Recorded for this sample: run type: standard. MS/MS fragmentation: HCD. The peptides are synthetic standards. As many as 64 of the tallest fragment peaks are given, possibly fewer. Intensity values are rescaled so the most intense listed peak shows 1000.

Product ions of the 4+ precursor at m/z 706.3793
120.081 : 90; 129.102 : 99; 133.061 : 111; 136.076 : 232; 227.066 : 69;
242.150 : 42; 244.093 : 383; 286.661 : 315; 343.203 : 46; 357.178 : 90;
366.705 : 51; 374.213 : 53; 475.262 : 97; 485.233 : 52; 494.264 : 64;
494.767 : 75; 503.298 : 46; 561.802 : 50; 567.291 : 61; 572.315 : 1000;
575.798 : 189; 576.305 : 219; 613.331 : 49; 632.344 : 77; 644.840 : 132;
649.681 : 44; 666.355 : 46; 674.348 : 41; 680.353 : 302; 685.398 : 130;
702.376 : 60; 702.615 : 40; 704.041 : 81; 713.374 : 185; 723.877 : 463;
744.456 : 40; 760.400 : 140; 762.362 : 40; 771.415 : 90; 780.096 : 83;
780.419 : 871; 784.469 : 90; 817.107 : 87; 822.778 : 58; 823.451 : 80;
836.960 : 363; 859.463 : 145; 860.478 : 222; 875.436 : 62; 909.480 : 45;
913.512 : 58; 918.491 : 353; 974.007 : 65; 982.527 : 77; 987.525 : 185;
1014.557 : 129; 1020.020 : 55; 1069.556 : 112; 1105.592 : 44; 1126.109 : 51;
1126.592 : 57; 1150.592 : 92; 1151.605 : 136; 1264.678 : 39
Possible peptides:
* DQLQKFVQYLISAHHTEVLPTAQR (almost certain, 99%)
Mods: none; Theoretical neutral mass: 2821.4875 Da; Share of listed intensity explained: 89%; Cleavages seen: 20 of 23; Order not shown by the fragments: D1-Q2, A22-R24
Labelled peaks: [(120.081, "imm. F"), (136.076, "imm. Y"), (227.066, "b2-NH3"), (242.150, "QL internal"), (244.093, "b2"), (286.661, "y5(2+)"), (343.203, "y6(2+)"), (357.178, "b3"), (374.213, "y3"), (475.262, "y4"), (485.233, "b4"), (494.264, "b8(2+)"), (494.767, "b8(2+) isotope"), (503.298, "QKFV internal"), (567.291, "b9-NH3(2+)"), (572.315, "y5"), (575.798, "b9(2+)"), (576.305, "y10(2+)"), (613.331, "b5"), (632.344, "b10(2+)"), (644.840, "y11(2+)"), (680.353, "y12(2+)"), (685.398, "y6"), (713.374, "b18(3+)"), (723.877, "y13(2+)"), (760.400, "b6"), (771.415, "y14-H2O(2+)"), (780.096, "y20(3+)"), (780.419, "y14(2+)"), (784.469, "y7"), (817.107, "b21(3+)"), (822.778, "y21(3+)"), (836.960, "y15(2+)"), (859.463, "b7"), (860.478, "y22(3+)"), (909.480, "y16-H2O(2+)"), (913.512, "y8"), (918.491, "y16(2+)"), (974.007, "y17-NH3(2+)"), (982.527, "y17(2+)"), (987.525, "b8"), (1014.557, "y9"), (1020.020, "b17(2+)"), (1069.556, "b18(2+)"), (1105.592, "y19(2+)"), (1126.109, "b19(2+)"), (1150.592, "b9"), (1151.605, "y10")]